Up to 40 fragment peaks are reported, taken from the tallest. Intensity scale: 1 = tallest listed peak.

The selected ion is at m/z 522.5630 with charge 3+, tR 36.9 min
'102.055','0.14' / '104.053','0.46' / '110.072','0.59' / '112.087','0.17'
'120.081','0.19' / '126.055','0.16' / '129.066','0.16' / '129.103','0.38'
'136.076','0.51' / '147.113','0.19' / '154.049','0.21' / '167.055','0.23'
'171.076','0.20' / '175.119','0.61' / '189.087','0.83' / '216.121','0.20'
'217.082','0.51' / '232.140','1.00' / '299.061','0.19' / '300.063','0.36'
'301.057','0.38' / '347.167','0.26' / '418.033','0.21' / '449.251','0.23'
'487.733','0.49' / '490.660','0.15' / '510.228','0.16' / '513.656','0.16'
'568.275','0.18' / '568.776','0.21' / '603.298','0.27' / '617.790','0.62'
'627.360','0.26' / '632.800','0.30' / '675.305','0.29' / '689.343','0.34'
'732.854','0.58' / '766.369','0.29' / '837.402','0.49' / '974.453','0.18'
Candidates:
* SEDPYHAYYQHR (almost certain)
Mods: none
Elemental formula: C70H92N20O22
Bond coverage: 7 of 11
Protein: Splicing factor 3A subunit 1 (AXG93_4542s1050, A0A176W0I9)
Organism: Marchantia polymorpha
Fragment assignments: {"imm. E": 102.06, "imm. H": 110.07, "imm. R-17": 112.09, "imm. Y": 136.08, "y1": 175.12, "a2": 189.09, "b2": 217.08, "y7^2": 487.73, "y4": 603.30, "y9^2": 617.79, "y10^2": 675.31, "y5": 766.37, "y6": 837.40, "y7": 974.45}

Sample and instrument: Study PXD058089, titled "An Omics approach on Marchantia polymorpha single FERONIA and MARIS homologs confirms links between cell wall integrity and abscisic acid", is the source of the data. Sample species: Marchantia polymorpha. Enzymatic digestion was performed using trypsin. MS instrument: Q Exactive Plus | fragmentation: HCD.